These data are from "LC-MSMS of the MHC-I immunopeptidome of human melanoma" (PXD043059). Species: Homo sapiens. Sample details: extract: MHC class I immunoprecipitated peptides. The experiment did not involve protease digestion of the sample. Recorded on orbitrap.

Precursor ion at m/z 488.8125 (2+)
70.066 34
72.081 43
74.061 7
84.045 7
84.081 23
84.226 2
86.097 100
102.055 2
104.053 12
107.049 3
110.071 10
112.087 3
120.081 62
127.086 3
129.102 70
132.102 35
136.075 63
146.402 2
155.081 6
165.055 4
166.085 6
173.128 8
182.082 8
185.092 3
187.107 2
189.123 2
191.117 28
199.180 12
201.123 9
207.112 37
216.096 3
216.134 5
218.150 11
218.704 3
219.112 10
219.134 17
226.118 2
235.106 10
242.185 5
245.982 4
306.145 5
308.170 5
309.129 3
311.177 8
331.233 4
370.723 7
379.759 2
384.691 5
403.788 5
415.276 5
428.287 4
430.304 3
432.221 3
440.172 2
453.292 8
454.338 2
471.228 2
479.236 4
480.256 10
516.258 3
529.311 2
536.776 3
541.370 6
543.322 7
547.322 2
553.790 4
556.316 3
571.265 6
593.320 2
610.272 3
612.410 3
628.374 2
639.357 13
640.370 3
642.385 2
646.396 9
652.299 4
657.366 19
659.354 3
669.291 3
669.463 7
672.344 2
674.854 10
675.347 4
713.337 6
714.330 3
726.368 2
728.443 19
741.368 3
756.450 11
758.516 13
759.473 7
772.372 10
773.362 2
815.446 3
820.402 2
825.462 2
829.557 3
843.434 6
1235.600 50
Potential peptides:
* FASKLVLKA | 0.99
Elemental formula: C47H81N11O11 | Precursor error: -1.3 ppm | Share of listed intensity explained: 34% | Backbone bonds with an ion: 6 of 8 | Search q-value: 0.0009 | Taxon: Homo sapiens | Order taken from the database: K4-L5, K8-A9
Peak assignments: [(72.08, "immonium V"), (84.08, "immonium K-NH3"), (86.10, "immonium L/I"), (120.08, "immonium F"), (191.12, "a2"), (201.12, "y2-NH3"), (218.15, "y2"), (219.11, "b2"), (306.15, "b3"), (331.23, "y3"), (379.76, "y7++"), (415.28, "y8++"), (428.29, "internal-SKLV"), (430.30, "y4"), (454.34, "internal-KLVL"), (529.31, "b5-H2O"), (547.32, "b5"), (628.37, "b6-H2O"), (646.40, "b6"), (758.52, "y7"), (759.47, "b7"), (829.56, "y8")]